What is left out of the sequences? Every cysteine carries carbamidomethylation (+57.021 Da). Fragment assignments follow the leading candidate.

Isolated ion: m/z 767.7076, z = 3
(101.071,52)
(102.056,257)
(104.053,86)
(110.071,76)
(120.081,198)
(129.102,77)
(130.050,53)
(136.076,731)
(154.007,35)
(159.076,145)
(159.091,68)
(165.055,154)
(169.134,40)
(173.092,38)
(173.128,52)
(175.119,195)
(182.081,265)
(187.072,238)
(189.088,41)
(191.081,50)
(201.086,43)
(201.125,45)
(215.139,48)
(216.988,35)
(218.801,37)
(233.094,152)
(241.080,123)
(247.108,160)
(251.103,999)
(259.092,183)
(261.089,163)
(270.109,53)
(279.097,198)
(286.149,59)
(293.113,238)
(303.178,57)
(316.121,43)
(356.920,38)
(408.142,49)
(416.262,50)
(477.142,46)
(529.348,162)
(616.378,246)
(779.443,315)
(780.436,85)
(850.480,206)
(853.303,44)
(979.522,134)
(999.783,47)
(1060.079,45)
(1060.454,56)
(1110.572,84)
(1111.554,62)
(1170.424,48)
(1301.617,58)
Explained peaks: 175.12 y(1)+ +R; 303.18 y(2)+ +Q; 416.26 y(3)+ +I; 529.35 y(4)+ +L; 616.38 y(5)+ +S; 779.44 y(6)+ +Y; 850.48 y(7)+ +A; 979.52 y(8)+ +E; 1110.57 y(9)+ +M; 187.07 b(2)+ +DA; 286.15 y(2)-NH3+; 270.11 b(3)-H2O+; 1060.45 b(10)-H2O+; 159.08 a(2)+; 101.07 imm(Q); 102.06 imm(E); 104.05 imm(M); 136.08 imm(Y); 159.09 imm(W)
Match: DATSTSSWELLMEAYSLIQR
Confidence in the match: 0.99
Other candidates: nothing close
Chemical formula: C100H157N25O35S
Mass error: +0.7 ppm
Intensity explained: 44%
From protein: Cilia- and flagella-associated protein 54 (CFAP54, Q96N23)
Location: 862-881
Observed mass: 2300.101 Da
Residues the ladder does not order: D1-A2, T3-L11

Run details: Organism(s): Homo sapiens. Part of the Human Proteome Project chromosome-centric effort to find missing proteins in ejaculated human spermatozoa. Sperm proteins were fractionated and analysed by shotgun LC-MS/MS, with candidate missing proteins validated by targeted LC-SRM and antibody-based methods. The sample: material: ejaculated spermatozoa. The proteins were cleaved with trypsin. Tandem mass spectra were obtained by HCD.